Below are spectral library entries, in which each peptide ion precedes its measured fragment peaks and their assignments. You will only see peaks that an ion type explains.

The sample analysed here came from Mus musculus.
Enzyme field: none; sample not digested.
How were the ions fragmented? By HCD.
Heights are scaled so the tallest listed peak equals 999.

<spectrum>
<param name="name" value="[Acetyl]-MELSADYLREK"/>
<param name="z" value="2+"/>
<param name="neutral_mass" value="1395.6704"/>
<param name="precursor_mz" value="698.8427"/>
<m_z>102.056 104.054 129.103 136.076 146.064 147.113 174.059 201.124 215.139 243.134 274.104 303.102 388.191 416.186 432.258 447.739 485.208 491.255 503.218 545.342 547.797 603.313 612.318 708.405 823.433 894.470 981.502 1094.587 1223.630</m_z>
<intensity>123 148 483 203 299 72 790 108 145 84 83 999 82 238 105 66 102 198 80 91 194 107 148 344 283 384 799 208 72</intensity>
<ann>"imm. E" "imm. M" "y1-H2O" "imm. Y" "a1" "y1" "b1" "internal-LS" "internal-EL-CO" "internal-EL" "internal-SAD" "b2" "a3" "b3" "y3" "y7++" "b4-H2O" "y8++" "b4" "y4" "y9++" "y10-H2O++" "y10++" "y5" "y6" "y7" "y8" "y9" "y10"</ann>
</spectrum>
Confidence: high, 99%

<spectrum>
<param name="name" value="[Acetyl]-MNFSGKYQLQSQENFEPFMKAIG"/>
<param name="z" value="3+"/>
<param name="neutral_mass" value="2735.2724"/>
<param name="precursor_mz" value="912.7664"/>
<m_z>104.054 120.081 136.076 146.064 174.059 189.124 242.150 288.102 292.130 376.170 382.213 388.257 391.162 407.176 435.171 504.265 519.298 522.203 575.302 688.387 763.419 870.383 922.920 998.442 1111.527</m_z>
<intensity>166 623 281 318 595 300 189 999 126 266 177 359 131 272 452 447 123 173 466 271 453 138 126 282 151</intensity>
<ann>"imm. M" "imm. F" "imm. Y" "a1" "b1" "y2" "y3-H2O" "b2" "internal-FSG" "internal-PFM" "y7++" "y4" "internal-ENF" "a3" "b3" "internal-PFMK" "y5" "b4" "internal-PFMKA" "internal-PFMKAI" "y7" "b7" "b15++" "b8" "b9"</ann>
</spectrum>
Confidence: high, 99%

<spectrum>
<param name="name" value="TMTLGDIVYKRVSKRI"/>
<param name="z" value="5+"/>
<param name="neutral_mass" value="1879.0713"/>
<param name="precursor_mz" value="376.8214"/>
<m_z>104.053 136.076 145.061 173.056 185.165 187.144 201.123 205.101 213.160 215.085 215.139 229.118 233.096 286.140 316.133 334.143 350.558 379.754 383.580 421.275 429.217 443.801 459.617 478.625 516.819 525.333 566.353 574.867 631.409 717.433</m_z>
<intensity>44 85 66 106 149 206 441 599 43 71 36 95 656 161 133 323 64 46 277 300 38 208 148 460 64 875 71 999 171 55</intensity>
<ann>"imm. M" "imm. Y" "internal-GD-CO" "internal-GD" "internal-IV-CO" "internal-TL-CO" "internal-DI-CO" "a2" "internal-IV" "b2-H2O" "internal-TL" "internal-DI" "b2" "internal-LGD" "b3-H2O" "b3" "y8+++" "y6++" "y9+++" "y10+++" "b4-H2O" "y7++" "y11+++" "y12+++" "y8-NH3++" "y8++" "y9-NH3++" "y9++" "y10++" "y12++"</ann>
</spectrum>
Confidence: high, 99%